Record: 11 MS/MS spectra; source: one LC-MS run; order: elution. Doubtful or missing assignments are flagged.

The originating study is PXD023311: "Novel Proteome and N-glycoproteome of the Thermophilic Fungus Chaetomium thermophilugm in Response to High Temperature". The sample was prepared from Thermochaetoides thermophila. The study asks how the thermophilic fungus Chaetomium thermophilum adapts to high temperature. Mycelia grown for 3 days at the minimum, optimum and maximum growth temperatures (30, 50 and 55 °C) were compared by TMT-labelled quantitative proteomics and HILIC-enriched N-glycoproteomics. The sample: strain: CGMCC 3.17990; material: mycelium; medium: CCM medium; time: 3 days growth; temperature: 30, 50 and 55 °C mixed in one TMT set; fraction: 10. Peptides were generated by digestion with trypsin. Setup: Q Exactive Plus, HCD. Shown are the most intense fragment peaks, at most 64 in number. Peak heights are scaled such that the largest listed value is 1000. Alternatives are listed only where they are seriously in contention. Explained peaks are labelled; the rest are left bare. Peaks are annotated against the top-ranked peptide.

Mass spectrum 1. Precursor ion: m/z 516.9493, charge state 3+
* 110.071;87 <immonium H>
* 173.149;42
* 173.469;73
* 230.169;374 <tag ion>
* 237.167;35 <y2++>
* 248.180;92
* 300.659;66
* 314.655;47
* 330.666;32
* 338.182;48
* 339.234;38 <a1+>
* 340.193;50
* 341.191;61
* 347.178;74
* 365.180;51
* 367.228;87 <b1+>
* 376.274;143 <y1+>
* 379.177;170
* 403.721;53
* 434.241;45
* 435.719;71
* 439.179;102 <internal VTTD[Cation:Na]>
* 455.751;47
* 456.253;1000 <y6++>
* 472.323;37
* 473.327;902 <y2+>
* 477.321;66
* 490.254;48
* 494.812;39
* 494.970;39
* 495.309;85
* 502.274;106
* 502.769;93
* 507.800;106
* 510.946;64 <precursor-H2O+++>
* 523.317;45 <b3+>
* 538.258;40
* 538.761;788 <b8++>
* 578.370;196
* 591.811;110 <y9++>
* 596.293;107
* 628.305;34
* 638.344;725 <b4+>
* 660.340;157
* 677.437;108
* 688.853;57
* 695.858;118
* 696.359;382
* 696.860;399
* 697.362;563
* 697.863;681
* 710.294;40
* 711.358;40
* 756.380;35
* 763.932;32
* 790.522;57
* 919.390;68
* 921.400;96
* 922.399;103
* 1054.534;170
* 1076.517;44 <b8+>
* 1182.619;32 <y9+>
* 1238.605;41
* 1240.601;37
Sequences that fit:
#1 [TMT6plex]-HGVDVTTDPK[TMT6plex] plus a sodium ion in place of a proton (+21.982 Da), site not determined [0.85]

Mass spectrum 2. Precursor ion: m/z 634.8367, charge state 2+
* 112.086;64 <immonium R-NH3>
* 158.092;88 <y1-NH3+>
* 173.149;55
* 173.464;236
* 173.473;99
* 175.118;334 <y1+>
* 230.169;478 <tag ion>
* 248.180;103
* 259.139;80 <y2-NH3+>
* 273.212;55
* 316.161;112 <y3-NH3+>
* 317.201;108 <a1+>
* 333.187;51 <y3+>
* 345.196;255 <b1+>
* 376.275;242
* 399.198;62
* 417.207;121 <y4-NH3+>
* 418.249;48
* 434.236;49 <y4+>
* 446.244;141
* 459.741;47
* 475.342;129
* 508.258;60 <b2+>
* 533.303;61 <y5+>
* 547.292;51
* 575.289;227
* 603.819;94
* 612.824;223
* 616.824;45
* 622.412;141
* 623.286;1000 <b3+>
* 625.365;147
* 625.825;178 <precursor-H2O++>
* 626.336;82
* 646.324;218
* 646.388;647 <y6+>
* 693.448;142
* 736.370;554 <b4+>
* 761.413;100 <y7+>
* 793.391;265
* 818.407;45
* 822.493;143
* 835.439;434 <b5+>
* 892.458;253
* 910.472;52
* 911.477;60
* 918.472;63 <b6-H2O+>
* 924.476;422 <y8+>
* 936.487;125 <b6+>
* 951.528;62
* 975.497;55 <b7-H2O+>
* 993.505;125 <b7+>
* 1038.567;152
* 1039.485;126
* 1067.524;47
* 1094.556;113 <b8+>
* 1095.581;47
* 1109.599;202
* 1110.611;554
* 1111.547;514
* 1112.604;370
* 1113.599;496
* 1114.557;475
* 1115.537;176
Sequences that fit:
#1 [TMT6plex]-DYDIVTGTR [0.99]

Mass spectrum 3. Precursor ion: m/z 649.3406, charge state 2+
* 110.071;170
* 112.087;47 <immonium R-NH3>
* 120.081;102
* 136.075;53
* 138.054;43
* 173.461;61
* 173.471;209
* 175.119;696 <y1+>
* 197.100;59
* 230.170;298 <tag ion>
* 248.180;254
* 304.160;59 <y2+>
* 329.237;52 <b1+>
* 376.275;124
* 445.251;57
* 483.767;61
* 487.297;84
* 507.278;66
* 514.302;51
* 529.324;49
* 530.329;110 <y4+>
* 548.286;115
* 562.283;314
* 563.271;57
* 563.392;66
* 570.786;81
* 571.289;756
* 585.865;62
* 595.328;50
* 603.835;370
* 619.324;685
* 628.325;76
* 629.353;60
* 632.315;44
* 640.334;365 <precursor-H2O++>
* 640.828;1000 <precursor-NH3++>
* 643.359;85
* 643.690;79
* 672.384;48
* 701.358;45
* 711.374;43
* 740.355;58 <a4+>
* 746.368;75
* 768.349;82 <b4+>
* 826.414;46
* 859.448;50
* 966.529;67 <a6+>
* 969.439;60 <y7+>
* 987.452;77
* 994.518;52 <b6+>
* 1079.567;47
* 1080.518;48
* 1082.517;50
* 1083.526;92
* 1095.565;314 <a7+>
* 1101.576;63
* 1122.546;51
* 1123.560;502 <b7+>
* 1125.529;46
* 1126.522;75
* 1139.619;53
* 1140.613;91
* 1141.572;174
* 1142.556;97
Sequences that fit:
#1 [TMT6plex]-VC[Carbamidomethyl]QELIER with a sodium ion in place of a proton (+21.982 Da) (unlocalised) [0.90]

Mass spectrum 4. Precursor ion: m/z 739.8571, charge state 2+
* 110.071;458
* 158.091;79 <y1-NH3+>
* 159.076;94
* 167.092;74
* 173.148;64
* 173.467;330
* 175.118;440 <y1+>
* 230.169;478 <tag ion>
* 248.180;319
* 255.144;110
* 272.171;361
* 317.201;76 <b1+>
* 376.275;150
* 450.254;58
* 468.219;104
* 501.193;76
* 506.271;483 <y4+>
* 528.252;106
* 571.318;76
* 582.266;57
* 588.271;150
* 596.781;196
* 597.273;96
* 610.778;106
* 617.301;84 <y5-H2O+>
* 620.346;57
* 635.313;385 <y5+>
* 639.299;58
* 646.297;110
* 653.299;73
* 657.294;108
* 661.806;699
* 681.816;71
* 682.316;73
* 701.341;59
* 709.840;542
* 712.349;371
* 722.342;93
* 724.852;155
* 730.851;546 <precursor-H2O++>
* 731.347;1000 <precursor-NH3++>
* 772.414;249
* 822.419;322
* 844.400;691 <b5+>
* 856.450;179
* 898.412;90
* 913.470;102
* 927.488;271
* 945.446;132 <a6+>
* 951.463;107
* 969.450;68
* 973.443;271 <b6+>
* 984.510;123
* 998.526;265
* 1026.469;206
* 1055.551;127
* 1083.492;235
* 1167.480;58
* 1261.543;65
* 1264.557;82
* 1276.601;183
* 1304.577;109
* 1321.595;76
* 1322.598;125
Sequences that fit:
#1 [TMT6plex]-SYINDEPSFR with a sodium ion in place of a proton (+21.982 Da) (unlocalised) [0.40]

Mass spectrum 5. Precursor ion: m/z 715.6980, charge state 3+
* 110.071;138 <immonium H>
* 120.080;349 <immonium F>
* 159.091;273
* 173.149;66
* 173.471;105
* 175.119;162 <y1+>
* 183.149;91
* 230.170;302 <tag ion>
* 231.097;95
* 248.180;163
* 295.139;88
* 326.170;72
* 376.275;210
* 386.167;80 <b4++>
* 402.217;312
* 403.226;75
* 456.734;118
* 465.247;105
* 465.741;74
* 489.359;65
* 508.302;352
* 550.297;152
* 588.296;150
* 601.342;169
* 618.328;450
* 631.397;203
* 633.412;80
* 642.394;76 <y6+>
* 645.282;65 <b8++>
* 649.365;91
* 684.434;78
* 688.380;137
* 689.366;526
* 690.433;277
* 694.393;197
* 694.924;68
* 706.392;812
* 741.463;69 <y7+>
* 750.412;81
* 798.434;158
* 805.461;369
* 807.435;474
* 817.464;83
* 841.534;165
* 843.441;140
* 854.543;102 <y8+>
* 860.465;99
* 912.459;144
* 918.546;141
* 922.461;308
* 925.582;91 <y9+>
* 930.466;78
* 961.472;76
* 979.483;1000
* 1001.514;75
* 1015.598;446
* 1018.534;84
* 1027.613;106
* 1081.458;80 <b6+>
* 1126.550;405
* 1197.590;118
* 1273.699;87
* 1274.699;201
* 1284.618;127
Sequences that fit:
#1 [TMT6plex]-EC[Carbamidomethyl]HDFYHALVGLPTVR via the M+2 peak [0.65]

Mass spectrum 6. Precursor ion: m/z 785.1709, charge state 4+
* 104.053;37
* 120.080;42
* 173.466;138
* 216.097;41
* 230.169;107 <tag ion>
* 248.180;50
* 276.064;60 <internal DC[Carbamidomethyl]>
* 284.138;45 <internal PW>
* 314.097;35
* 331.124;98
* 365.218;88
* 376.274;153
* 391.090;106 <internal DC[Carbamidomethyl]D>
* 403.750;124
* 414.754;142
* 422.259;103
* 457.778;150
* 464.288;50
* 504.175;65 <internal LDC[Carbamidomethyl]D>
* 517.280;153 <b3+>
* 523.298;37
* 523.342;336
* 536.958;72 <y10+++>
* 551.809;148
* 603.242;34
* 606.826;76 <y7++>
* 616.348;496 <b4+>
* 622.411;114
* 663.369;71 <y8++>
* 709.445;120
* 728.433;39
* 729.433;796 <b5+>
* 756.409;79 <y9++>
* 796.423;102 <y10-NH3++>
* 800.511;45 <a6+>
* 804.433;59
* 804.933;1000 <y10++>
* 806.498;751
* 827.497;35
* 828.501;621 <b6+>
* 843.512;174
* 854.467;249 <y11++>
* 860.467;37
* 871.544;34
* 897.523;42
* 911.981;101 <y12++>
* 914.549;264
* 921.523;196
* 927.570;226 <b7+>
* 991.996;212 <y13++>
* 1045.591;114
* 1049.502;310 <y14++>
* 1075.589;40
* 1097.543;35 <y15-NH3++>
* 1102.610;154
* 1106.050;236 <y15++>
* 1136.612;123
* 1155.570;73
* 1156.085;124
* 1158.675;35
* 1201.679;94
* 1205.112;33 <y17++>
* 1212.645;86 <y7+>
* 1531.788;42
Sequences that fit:
#1 [TMT6plex]-TADVIVVLDC[Carbamidomethyl]DVPWIH[Carbamidomethyl]TQC[Carbamidomethyl]K[TMT6plex]PR [0.25]

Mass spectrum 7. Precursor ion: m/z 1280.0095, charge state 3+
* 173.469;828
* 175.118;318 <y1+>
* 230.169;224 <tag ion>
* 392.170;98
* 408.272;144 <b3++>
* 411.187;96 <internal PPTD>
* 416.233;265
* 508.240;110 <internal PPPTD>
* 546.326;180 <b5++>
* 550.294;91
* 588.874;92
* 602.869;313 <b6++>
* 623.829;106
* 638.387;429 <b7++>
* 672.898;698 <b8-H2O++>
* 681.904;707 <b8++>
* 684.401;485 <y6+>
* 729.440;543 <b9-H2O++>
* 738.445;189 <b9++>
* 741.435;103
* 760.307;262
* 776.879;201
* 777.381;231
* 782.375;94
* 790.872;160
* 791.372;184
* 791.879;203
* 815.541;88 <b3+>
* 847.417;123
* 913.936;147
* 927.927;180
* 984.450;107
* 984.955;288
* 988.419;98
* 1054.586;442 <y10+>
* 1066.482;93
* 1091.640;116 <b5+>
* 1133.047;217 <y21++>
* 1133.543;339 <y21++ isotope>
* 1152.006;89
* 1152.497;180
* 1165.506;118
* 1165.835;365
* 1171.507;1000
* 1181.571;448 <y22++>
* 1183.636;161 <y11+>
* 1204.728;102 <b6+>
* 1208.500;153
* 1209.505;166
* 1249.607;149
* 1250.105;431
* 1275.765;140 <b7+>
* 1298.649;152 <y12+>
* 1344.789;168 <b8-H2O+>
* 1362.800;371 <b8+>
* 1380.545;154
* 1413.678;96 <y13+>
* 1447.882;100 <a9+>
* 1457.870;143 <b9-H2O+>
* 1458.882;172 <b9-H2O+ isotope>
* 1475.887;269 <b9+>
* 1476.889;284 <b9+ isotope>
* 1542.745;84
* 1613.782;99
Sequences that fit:
#1 [TMT6plex]-LK[TMT6plex]DEFIASLPPPTDELAQDDEPSSVPELVAR via the M+1 peak [0.90]

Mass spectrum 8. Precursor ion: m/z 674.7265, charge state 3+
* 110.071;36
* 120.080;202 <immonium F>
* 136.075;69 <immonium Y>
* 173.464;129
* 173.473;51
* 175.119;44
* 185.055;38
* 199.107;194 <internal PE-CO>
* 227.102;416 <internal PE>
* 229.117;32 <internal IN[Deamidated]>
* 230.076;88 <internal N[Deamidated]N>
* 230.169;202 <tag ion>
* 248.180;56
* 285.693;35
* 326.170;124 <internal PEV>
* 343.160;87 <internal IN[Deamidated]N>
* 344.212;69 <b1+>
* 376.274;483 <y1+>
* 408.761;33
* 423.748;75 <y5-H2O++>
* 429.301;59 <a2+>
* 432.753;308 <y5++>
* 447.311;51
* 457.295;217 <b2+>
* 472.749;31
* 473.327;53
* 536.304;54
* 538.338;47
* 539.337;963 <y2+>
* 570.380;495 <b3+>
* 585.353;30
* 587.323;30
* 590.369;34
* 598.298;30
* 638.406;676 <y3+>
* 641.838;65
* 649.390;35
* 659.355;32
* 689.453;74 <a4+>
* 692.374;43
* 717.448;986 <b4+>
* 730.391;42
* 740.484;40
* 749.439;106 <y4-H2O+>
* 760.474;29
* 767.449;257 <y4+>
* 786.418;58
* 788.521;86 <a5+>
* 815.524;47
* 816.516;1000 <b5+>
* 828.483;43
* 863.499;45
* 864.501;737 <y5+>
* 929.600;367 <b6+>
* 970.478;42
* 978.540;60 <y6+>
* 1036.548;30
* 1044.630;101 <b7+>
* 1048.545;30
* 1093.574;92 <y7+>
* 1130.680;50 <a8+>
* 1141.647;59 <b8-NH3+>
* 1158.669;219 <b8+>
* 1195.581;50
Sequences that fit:
#1 [TMT6plex]-NILFVIN[Deamidated]NPEVYK[TMT6plex] [0.98]

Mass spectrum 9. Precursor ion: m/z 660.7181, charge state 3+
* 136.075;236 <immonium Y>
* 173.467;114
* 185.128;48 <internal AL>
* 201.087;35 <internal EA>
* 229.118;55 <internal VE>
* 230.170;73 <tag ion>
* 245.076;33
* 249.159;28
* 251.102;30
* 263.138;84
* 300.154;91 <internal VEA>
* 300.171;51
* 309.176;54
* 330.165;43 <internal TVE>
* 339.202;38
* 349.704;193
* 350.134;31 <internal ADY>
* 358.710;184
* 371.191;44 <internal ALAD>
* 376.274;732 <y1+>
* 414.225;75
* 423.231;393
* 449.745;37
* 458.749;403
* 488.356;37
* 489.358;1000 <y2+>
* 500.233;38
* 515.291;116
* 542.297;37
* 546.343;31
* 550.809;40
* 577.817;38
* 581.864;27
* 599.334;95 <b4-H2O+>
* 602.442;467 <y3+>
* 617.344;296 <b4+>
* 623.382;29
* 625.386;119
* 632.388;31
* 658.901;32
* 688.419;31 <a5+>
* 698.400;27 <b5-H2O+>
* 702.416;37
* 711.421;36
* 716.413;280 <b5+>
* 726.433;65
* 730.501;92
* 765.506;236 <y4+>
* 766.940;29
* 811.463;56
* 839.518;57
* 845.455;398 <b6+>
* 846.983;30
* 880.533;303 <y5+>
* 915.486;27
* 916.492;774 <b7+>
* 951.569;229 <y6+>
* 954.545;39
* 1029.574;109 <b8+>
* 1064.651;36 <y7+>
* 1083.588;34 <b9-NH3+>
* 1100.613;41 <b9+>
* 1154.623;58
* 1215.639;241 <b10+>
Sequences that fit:
#1 [TMT6plex]-ASQTVEALADYLIK[TMT6plex] [0.99]

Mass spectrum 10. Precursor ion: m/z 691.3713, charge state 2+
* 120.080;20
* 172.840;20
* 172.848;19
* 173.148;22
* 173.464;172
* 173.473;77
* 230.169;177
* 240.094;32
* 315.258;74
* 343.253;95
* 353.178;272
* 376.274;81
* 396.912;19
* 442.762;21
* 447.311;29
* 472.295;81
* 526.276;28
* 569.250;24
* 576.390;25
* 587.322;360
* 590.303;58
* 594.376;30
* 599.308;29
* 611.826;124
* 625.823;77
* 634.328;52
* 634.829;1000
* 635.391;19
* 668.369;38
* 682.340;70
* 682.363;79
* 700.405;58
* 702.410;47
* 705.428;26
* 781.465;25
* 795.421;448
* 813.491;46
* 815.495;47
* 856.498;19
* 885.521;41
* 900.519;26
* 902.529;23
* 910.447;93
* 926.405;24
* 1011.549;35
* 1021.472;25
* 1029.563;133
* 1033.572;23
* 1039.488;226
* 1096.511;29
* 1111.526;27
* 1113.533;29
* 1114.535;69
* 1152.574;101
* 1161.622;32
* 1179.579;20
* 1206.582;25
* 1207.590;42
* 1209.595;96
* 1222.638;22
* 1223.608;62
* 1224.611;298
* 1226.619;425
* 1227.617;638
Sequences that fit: unassigned

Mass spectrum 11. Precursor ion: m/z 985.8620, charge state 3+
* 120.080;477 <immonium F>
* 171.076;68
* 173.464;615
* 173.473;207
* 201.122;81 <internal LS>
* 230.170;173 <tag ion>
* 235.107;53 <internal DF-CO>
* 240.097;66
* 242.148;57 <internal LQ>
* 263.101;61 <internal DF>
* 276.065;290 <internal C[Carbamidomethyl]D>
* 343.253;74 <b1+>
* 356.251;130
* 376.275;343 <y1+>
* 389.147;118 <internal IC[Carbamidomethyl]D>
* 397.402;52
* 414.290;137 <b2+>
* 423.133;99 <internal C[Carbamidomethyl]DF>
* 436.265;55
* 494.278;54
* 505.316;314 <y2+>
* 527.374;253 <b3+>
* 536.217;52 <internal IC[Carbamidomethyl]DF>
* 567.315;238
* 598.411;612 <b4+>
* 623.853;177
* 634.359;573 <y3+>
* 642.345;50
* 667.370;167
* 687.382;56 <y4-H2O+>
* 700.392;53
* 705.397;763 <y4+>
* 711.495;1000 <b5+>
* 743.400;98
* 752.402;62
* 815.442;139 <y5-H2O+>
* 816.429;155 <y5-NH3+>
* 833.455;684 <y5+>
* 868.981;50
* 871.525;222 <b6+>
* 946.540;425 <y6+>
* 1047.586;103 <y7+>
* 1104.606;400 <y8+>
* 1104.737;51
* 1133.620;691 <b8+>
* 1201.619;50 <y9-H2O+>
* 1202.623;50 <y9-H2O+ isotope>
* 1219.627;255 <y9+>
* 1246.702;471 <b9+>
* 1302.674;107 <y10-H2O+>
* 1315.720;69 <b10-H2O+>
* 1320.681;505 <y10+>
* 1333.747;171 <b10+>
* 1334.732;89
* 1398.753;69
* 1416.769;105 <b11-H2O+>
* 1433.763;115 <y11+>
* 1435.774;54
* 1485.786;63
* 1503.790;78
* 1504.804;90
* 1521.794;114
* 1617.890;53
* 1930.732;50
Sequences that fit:
#1 [TMT6plex]-LALAIC[Carbamidomethyl]DFLSTSLTDGTLQAEEK[TMT6plex] via the M+1 peak [0.99]